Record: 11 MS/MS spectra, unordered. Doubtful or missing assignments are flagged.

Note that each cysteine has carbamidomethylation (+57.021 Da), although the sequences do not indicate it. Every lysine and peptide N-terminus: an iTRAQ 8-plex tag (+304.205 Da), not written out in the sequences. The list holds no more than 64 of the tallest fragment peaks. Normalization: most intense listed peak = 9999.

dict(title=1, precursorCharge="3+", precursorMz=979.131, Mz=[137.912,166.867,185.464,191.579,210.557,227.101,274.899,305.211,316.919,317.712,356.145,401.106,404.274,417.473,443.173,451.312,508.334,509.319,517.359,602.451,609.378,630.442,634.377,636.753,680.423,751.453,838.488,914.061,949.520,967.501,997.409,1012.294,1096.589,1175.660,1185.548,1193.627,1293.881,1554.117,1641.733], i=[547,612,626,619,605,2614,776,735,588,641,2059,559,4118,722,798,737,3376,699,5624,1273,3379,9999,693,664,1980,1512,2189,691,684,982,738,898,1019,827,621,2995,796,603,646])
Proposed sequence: VLIPDS(ph)SDDEADTPEESAATGK
Chance of being right: 45%
Also possible: VLIPDSS(ph)DDEADTPEESAATGK, 30%; VLIPDSSDDEADT(ph)PEESAATGK, 25%
Fragment ions for the first candidate: int(PE) 227.101, cleaved tag 305.211, int(PEE) 356.145, b1 404.274, int(DTPE) 443.173, y1 451.312, y2 508.334, b2 517.359, a3 602.451, y3 609.378, b3 630.442, y4 680.423, y5 751.453, y6 838.488, y7-H2O 949.520, y7 967.501, y9 1193.627, b12 1641.733

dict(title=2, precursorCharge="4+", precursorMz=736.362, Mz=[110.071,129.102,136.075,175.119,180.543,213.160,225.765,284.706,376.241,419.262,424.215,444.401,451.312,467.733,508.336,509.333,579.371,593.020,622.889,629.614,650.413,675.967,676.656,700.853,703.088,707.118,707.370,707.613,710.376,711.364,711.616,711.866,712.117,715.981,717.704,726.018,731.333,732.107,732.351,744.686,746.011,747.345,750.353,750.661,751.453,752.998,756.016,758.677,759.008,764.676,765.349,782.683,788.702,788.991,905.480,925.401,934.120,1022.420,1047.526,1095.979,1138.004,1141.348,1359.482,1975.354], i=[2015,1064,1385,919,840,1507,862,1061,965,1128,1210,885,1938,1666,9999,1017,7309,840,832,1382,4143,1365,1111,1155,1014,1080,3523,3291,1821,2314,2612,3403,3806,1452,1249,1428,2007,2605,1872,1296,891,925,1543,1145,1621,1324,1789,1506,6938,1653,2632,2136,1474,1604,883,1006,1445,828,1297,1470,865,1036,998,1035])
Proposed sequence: none found

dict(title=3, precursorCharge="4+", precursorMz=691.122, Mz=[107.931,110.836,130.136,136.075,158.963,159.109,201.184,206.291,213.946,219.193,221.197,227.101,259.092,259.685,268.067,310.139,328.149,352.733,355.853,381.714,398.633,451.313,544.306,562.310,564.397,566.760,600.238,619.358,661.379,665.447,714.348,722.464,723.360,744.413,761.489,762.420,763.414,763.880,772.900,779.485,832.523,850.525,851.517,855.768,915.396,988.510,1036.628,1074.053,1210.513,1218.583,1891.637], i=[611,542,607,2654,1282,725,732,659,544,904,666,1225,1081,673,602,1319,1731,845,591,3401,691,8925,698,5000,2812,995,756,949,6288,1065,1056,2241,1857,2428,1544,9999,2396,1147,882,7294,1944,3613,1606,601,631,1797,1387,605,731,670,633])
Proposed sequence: EGAVTPETETGSVYSVAGGTIK
Chance of being right: 99%
Formula: C106[13C]14H197N29[15N]2O42
Calculated monoisotopic mass: 2760.4643 Da
Fragment ions: imm Y 136.075, int(PE) 227.101, int(TPE-H2O) 310.139, int(TPE) 328.149, y4-H2O++ 352.733, y1 451.313, b3-H2O 544.306, b3 562.310, y2 564.397, b4 661.379, y3 665.447, y4 722.464, b5-H2O 744.413, y5-H2O 761.489, b5 762.420, y13-H2O++ 763.414, y5 779.485, y6-H2O 832.523, y6 850.525, y6 isotope 851.517, b7 988.510, y8 1036.628, b9 1218.583

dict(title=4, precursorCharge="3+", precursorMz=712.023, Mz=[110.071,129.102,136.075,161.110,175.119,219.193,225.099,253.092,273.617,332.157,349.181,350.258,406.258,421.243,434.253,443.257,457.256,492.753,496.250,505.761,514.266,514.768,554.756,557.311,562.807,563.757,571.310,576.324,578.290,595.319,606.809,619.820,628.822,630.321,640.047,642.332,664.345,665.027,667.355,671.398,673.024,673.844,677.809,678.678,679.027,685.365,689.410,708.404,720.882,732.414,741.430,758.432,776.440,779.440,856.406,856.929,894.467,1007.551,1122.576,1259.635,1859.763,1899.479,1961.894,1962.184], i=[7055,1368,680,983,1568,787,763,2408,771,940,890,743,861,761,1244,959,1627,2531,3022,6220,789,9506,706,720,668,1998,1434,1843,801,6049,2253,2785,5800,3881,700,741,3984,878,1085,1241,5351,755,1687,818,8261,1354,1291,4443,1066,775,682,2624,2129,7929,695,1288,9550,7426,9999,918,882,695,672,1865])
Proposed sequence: no reliable match

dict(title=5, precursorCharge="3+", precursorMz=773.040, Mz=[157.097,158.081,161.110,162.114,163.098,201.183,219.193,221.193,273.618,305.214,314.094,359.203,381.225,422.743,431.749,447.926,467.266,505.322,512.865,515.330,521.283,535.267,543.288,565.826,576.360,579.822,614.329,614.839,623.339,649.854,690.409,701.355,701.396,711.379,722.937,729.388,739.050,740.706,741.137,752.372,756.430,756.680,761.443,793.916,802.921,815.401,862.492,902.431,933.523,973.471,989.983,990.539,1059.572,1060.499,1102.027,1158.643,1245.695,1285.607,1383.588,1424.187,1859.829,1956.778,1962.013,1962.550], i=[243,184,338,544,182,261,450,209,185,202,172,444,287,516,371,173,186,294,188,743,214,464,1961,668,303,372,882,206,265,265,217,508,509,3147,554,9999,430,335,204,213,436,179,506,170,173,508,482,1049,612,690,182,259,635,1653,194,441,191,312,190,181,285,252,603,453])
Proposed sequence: SIANATAGS(ph)VSASNSAPSPSR picked at isotope +1
Chance of being right: 99%
Formula: C84[13C]7H155N29[15N]O38P
Calculated monoisotopic mass: 2315.1061 Da
Fragment ions: cleaved tag 305.214, y3 359.203, b2 505.322, y5 543.288, b3 576.360, y6 614.329, b4 690.409, y7 701.355, b5 761.443, y8 815.401, b6 862.492, y9 902.431, b7 933.523, y10 973.471, b8 990.539, b9-H3PO4 1059.572, y11 1060.499, b10-H3PO4 1158.643, y14-H3PO4 1285.607, y14 1383.588

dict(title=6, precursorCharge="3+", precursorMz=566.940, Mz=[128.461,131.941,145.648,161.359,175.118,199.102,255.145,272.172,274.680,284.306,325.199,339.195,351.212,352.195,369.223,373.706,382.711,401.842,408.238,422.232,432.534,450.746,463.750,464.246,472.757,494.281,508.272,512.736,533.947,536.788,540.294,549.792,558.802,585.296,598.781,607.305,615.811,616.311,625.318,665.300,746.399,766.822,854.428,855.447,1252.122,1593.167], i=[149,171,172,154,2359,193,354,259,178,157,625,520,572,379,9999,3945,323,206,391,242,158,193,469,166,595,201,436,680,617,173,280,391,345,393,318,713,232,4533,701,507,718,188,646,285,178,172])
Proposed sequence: no reliable match

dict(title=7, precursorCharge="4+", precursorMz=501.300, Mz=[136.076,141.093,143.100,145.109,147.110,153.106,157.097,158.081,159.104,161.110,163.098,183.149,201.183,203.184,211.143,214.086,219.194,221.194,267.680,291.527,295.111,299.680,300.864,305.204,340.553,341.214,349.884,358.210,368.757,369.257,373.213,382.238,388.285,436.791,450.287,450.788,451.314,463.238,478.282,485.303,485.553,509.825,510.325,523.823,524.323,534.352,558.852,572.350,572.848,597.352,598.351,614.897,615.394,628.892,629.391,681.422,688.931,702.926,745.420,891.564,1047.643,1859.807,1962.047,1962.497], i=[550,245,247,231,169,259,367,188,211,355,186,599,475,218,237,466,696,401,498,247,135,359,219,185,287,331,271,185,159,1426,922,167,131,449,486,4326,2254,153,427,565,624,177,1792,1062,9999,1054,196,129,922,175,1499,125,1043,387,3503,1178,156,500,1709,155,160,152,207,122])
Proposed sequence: KYFPIFM(ox)K
Chance of being right: 99%
Formula: C76[13C]21H152N19[15N]3O20S
Calculated monoisotopic mass: 2001.1890 Da
Fragment ions: imm Y 136.076, int(PI-CO) 183.149, int(PI) 211.143, y2-CH4SO++ 267.680, int(FM(ox)) 295.111, y2++ 299.680, y3-CH4SO++ 341.214, int(FPI) 358.210, b1++ 369.257, y3++ 373.213, b2++ 450.788, y1 451.314, y5++ 478.282, prec-CH4SO++++ 485.303, prec-CH4SO++++ isotope 485.553, b3++ 524.323, y2-CH4SO 534.352, b4++ 572.848, y2 598.351, b5++ 629.391, y3-CH4SO 681.422, b6++ 702.926, y3 745.420, y5-CH4SO 891.564, b3 1047.643

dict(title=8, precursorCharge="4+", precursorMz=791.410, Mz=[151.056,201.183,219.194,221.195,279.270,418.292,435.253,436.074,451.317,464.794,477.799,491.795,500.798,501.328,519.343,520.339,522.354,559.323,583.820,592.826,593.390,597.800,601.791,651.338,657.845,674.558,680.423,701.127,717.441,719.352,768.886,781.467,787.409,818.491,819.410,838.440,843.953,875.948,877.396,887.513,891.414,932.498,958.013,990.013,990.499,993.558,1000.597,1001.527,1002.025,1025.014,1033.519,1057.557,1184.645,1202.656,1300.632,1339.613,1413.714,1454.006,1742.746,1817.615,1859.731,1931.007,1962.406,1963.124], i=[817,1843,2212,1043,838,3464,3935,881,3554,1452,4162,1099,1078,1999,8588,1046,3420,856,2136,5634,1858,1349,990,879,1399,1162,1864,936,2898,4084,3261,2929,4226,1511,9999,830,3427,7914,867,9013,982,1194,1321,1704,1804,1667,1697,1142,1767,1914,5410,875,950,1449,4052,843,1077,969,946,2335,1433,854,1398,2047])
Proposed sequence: none found

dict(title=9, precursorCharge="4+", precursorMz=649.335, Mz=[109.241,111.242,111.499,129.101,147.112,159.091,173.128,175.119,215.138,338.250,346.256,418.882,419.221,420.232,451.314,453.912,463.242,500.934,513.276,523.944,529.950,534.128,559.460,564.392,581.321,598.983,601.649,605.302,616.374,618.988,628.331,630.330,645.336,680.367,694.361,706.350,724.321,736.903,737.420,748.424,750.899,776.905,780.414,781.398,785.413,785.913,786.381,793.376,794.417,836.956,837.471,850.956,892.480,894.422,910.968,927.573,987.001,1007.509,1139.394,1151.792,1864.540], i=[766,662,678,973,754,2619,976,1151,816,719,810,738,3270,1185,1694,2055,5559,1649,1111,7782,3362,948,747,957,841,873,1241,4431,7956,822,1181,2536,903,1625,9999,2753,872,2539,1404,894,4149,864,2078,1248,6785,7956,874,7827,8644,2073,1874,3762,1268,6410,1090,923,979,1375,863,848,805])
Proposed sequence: unknown

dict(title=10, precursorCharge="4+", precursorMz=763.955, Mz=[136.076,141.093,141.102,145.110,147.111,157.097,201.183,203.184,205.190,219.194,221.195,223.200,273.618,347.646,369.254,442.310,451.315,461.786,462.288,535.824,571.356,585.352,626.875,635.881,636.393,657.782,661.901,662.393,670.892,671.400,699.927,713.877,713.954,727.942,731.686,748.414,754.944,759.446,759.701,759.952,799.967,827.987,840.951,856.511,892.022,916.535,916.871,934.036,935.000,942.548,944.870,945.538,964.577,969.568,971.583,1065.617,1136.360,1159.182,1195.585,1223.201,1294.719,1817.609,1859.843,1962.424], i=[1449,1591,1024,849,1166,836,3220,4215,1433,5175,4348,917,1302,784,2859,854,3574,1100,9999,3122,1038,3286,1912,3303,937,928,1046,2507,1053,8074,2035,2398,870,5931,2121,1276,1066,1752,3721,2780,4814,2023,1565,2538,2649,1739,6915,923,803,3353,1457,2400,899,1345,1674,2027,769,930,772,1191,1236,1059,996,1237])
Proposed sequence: KADFVTALAEQTGQTKK
Chance of being right: 99%
Formula: C108[13C]28H230N34[15N]4O39
Calculated monoisotopic mass: 3051.8003 Da
Fragment ions: b1++ 369.254, y2++ 442.310, y1 451.315, b3++ 462.288, b4++ 535.824, b5++ 585.352, b6-H2O++ 626.875, b6++ 635.881, b6++ isotope 636.393, b7-H2O++ 662.393, b7++ 671.400, y7++ 699.927, b8++ 727.942, b9-NH3++ 754.944, prec-H2O++++ 759.446, prec-NH3++++ 759.701, prec-NH3++++ isotope 759.952, y9++ 799.967, b10++ 827.987, y10++ 856.511, b11++ 892.022, b12-NH3++ 934.036, b12++ 942.548, y14++ 1065.617

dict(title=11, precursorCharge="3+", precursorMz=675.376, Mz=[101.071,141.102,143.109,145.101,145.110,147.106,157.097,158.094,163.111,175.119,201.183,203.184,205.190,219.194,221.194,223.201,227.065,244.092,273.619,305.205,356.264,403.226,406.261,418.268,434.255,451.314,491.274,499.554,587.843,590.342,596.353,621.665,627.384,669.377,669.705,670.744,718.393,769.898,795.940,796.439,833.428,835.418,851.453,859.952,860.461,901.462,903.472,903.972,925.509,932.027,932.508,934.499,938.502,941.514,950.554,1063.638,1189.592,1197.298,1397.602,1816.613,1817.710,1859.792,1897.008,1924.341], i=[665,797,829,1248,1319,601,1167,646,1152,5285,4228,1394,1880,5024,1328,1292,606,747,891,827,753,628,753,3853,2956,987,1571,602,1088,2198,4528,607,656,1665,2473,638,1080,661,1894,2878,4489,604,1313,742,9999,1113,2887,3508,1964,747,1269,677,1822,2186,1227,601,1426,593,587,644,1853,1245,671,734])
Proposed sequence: EGVQDQLDKLDR
Chance of being right: 99%
Formula: C72[13C]14H146N24[15N]2O29
Calculated monoisotopic mass: 2023.1159 Da
Fragment ions: imm Q 101.071, y1-NH3 158.094, y1 175.119, y3 403.226, a1 406.261, y4++ 418.268, b1 434.255, b2 491.274, y7-NH3++ 587.843, b3 590.342, y7++ 596.353, prec-H2O+++ 669.377, prec-NH3+++ 669.705, b4 718.393, y11++ 795.940, y11++ isotope 796.439, b5 833.428, b11++ 925.509, y5 950.554, y6 1063.638, b8 1189.592

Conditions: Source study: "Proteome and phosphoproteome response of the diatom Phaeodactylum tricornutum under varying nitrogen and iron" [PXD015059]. Species sampled: Phaeodactylum tricornutum. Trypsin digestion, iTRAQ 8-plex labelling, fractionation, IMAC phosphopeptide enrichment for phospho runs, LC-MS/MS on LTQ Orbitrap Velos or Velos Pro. Which instrument? LTQ Orbitrap Velos.